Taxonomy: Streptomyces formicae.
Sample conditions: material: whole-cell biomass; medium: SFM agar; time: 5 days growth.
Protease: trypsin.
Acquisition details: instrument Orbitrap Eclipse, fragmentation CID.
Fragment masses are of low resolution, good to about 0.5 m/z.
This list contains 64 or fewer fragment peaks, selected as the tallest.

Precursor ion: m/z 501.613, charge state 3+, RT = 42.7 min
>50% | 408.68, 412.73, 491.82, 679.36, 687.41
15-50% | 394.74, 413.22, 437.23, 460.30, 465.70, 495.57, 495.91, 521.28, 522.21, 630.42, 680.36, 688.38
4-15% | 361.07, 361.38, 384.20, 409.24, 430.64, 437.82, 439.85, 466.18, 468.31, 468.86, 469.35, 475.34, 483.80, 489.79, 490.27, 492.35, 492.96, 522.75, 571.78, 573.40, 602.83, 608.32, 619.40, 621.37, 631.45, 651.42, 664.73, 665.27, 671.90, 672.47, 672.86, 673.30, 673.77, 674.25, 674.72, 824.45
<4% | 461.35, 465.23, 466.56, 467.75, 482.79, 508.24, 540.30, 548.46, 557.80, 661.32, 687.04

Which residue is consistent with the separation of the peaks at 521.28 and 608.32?
The peaks are 87.04 apart, matching serine (S) with residue mass 87.03.

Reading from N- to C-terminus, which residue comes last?
R, arginine.

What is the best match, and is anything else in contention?
(tmtpro)-TDSAHGGLVVSR
Match confidence: very strong, 99%

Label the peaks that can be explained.
460.30 is y4; 573.40 is y5; 630.42 is y6; 687.41 is y7; 824.45 is y8; 412.73 is y8^2; 491.82 is y10^2; 521.28 is b2; 608.32 is b3; 679.36 is b4; 408.68 is b5^2; 437.23 is b6^2; 465.70 is b7^2; 522.75 is b8^2; 571.78 is b9^2; 621.37 is b10^2; 661.32 is b4-H2O; 495.57 is precursor-H2O^3; 461.35 is y4+i; 631.45 is y6+i; 680.36 is b4+i; 688.38 is y7+i

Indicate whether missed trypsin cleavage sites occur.
None.